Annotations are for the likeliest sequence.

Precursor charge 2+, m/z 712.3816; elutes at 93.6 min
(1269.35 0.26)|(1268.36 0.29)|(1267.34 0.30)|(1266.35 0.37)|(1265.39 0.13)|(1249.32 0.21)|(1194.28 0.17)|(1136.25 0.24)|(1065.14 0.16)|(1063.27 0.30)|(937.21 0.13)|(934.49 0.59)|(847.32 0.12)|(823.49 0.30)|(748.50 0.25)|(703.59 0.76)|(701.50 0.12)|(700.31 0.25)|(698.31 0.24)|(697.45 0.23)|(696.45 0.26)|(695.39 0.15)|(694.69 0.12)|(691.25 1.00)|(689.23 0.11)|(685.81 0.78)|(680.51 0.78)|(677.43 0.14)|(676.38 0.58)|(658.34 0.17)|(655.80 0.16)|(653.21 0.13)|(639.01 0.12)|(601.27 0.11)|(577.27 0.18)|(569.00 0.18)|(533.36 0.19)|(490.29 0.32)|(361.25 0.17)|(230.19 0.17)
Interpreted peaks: y5 = 601.27, y6 = 748.50, y7 = 847.32, y8 = 934.49, b1 = 361.25, b2 = 490.29, b3 = 577.27, b4 = 676.38, b5 = 823.49, b6 = 937.21, b4-H2O = 658.34, parent-H2O^2 = 703.59, b4 M+1 = 677.43
ID: (+229.16)-MESVFNQAIR - 99%
Error: -0.4 ppm
Backbone bonds with an ion: 6 of 9
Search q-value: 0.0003
Protein match: Cytoplasmic FMR1-interacting protein 2 (CYFIP2, Q96F07)
Observed mass: 1422.749 Da
Stretches of unproven order: Q7-R10

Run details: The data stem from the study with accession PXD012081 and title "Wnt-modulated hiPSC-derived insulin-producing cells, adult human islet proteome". The sample material stems from Homo sapiens. Recorded for this sample: run type: fraction series; material: hiPSC-derived pancreatic endocrine cells and adult pancreatic islets (mixed in TMT pool); extract: basic pH reversed-phase peptide fraction. The peptides come from proteins digested with trypsin. Fragmentation was carried out by CID, with Orbitrap Fusion as the instrument. Low-resolution MS/MS; allow 0.5 m/z on fragment masses.